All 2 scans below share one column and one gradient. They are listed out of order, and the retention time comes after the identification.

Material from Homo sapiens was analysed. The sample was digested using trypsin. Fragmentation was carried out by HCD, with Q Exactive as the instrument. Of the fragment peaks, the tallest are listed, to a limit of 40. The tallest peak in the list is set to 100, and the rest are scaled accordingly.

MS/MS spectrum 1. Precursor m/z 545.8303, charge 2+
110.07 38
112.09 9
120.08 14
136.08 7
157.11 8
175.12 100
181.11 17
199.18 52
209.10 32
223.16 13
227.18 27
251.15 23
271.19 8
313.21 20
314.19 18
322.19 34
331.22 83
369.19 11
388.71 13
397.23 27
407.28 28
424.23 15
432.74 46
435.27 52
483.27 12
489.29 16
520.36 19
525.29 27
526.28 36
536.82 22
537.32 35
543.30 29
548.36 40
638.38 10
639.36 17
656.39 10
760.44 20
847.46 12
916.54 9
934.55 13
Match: LIAHLPDRR (99%)
Fragment annotation: 110.07 [immonium H], 112.09 [immonium R-NH3], 157.11 [y1-H2O], 175.12 [y1], 181.11 [internal AH-CO], 199.18 [a2], 209.10 [internal AH], 223.16 [internal HL-CO], 227.18 [b2], 251.15 [internal HL], 313.21 [y2-H2O], 314.19 [y2-NH3], 322.19 [internal IAH], 331.22 [y2], 369.19 [internal PDR], 388.71 [y6-NH3++], 397.23 [y6++], 407.28 [a4], 424.23 [y7-NH3++], 432.74 [y7++], 435.27 [b4], 489.29 [y8++], 520.36 [a5], 525.29 [y4-H2O], 526.28 [y4-NH3], 536.82 [prec-H2O++], 537.32 [prec-NH3++], 543.30 [y4], 548.36 [b5], 638.38 [y5-H2O], 639.36 [y5-NH3], 656.39 [y5], 760.44 [b7], 847.46 [y7-NH3], 916.54 [b8]
RT: 54.6 min

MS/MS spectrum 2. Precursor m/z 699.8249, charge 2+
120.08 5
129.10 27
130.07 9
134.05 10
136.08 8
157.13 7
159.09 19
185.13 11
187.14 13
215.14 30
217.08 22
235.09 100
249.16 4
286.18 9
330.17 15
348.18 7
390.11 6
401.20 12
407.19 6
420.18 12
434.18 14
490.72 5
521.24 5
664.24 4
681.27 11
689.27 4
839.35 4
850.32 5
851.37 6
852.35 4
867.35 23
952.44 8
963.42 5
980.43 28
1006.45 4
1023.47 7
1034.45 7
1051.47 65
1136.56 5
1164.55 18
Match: KYDNC[Carbamidomethyl]WLALTD (99%)
Fragment annotation: 134.05 [y1], 136.08 [immonium Y], 157.13 [internal LA-CO], 159.09 [immonium W], 185.13 [internal LA], 187.14 [internal LT-CO], 215.14 [internal LT], 217.08 [y2-H2O], 235.09 [y2], 286.18 [internal ALT], 330.17 [y3-H2O], 348.18 [y3], 390.11 [internal DNC[Carbamidomethyl]], 401.20 [y4-H2O], 407.19 [b3], 434.18 [b6++], 490.72 [b7++], 521.24 [b4], 664.24 [b5-NH3], 681.27 [b5], 839.35 [a6], 850.32 [b6-NH3], 867.35 [b6], 952.44 [a7], 963.42 [b7-NH3], 980.43 [b7], 1023.47 [a8], 1034.45 [b8-NH3], 1051.47 [b8], 1136.56 [a9], 1164.55 [b9]
RT: 54.2 min